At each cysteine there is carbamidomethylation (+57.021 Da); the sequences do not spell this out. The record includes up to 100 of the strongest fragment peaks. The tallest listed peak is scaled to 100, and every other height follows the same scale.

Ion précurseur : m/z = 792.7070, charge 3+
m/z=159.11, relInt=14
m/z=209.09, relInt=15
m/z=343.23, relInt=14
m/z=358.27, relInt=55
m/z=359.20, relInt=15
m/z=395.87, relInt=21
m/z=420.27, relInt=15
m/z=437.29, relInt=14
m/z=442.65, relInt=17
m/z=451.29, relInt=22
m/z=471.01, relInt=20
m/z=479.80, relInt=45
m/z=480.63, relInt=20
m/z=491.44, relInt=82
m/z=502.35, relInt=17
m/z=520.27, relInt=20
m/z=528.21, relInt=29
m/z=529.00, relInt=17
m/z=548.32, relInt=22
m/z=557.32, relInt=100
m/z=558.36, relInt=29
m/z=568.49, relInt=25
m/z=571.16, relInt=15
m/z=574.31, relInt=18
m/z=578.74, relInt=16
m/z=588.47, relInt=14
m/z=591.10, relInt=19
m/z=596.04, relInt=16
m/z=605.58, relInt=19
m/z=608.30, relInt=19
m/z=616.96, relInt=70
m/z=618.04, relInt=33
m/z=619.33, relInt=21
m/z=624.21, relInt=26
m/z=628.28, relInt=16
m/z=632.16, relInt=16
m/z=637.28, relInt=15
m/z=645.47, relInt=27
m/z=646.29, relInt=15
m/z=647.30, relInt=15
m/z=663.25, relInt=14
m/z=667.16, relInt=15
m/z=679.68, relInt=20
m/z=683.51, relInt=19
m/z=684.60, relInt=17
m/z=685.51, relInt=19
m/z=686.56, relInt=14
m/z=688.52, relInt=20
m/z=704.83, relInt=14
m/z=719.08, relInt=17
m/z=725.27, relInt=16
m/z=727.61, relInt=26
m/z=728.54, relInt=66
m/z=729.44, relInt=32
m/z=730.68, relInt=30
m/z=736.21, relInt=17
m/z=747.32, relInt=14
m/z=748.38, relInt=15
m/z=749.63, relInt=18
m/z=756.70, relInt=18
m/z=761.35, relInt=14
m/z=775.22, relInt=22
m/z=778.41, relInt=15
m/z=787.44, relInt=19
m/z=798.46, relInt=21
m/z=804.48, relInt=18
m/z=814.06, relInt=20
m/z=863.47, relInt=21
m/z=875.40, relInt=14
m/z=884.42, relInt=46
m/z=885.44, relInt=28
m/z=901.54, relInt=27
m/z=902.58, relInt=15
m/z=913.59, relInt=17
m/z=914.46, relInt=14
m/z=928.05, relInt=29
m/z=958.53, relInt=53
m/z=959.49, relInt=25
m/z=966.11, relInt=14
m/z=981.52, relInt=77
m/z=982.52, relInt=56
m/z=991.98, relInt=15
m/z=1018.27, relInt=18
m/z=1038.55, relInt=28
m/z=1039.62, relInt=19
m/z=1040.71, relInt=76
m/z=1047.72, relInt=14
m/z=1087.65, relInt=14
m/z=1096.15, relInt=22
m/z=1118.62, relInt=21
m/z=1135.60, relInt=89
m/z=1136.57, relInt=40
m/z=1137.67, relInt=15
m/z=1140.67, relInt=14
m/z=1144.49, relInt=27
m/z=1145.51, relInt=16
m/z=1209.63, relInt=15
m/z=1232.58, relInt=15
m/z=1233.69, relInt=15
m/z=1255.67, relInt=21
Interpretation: GEPGPQGHAGAQGPPGPPGNNGSPGGK, secure
Modifications: none
Intensity explained: 32%
Cleavages seen: 9 of 26
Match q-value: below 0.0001
Source protein: Collagen alpha-1(III) chain (Col3a1, P08121)
Residues: 368-394
Species: Mus musculus
Observed mass: 2375.099 Da
Peak labels:
159.11	a2
358.27	y4
359.20	y4 13C
420.27	b5-H2O
491.44	y11^2
502.35	y6
548.32	b6-H2O
568.49	y13^2
616.96	y14^2
645.47	y15^2
787.44	y9
884.42	y10
885.44	y10 13C
981.52	y11
982.52	y11 13C
1038.55	y12
1039.62	y12 13C
1135.60	y13
1136.57	y13 13C
1144.49	b13
1145.51	b13 13C
1232.58	y14

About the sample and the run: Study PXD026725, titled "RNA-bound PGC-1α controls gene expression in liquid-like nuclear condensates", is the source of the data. The origin of the sample is Mus musculus. Digestion: trypsin. The fragment scans are low resolution (about ±0.5 m/z).